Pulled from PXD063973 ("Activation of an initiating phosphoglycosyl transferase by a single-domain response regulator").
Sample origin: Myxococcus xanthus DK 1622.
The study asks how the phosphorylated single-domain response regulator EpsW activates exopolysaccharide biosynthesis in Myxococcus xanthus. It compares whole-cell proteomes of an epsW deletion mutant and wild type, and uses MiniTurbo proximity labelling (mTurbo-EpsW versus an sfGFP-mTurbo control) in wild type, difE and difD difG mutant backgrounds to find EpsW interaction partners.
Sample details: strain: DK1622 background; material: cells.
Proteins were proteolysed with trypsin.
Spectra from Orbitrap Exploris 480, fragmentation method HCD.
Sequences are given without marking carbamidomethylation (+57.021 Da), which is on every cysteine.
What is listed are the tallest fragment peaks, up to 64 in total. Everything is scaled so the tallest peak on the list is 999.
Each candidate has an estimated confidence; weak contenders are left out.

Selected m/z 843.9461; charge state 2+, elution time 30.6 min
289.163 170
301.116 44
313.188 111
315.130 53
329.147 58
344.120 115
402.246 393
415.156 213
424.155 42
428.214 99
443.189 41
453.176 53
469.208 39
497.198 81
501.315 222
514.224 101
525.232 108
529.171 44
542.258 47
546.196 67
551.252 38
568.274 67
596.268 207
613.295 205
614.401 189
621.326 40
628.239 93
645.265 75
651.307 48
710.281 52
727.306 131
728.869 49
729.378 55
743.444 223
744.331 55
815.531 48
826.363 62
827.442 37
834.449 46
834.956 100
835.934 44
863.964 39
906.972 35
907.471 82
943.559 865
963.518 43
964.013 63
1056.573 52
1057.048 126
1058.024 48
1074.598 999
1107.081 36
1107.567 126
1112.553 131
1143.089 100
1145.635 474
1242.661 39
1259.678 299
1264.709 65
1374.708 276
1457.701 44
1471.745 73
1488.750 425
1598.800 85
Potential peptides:
1) VVNDNAMVTELVLNR, 99%
PTMs: none
Chemical formula: C71H123N21O24S
Calculated mass: 1685.8771 Da
Explained intensity: 71%
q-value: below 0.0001
Source protein: Dihydroorotase (pyrC, Q1D6L8)
Peak identities: y2 289.163 | internal-DNA 301.116 | b3 313.188 | internal-VND 329.147 | internal-NDN 344.120 | y3 402.246 | internal-NDNA 415.156 | b4 428.214 | internal-VNDN 443.189 | y4 501.315 | b5-NH3 525.232 | b5 542.258 | b6-NH3 596.268 | b6 613.295 | y5 614.401 | b7-NH3 727.306 | y6 743.444 | b7 744.331 | y8 943.559 | y9 1074.598 | y10 1145.635 | y11-NH3 1242.661 | y11 1259.678 | y12 1374.708 | y13 1488.750